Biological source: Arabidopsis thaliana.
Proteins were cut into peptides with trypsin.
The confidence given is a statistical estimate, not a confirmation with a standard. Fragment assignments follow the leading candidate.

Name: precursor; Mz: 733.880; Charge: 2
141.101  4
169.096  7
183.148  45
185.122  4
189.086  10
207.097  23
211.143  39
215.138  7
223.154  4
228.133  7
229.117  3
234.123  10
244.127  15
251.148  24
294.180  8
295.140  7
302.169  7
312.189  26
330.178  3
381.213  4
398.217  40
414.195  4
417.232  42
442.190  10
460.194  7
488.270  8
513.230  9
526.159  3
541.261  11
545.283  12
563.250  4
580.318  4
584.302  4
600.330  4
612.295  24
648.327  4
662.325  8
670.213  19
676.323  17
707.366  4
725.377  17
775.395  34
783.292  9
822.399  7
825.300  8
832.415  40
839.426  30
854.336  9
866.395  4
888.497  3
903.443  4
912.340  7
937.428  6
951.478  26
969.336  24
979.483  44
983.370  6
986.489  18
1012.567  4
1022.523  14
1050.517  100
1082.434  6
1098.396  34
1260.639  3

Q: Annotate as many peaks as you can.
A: 207.10 is y2 +TS, 417.23 is y4 +PL, 488.27 is y5 +A, 251.15 is b2 +LH, 398.22 is b3 +F, 545.28 is b4 +F, 676.32 is b5 +M, 775.40 is b6 +V, 832.42 is b7 +G, 979.48 is b8 +F, 1050.52 is b9 +A, 1260.64 is b11 +PL, 189.09 is y2-H2O, 302.17 is y3-H2O, 223.15 is a2, 648.33 is a5, 1022.52 is a9, 141.10 is AP-CO internal, 169.10 is AP internal, 183.15 is PL-CO internal, 211.14 is PL internal, 215.14 is LT internal, 294.18 is PLT-H2O internal, 295.14 is FF internal, 312.19 is PLT internal

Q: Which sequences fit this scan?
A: LHFFMVGFAPLTS
Probability: 99%

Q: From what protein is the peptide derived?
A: Tubulin beta-4 chain (TUBB4, P24636), residues 263 to 275 (shared; other genes: 15).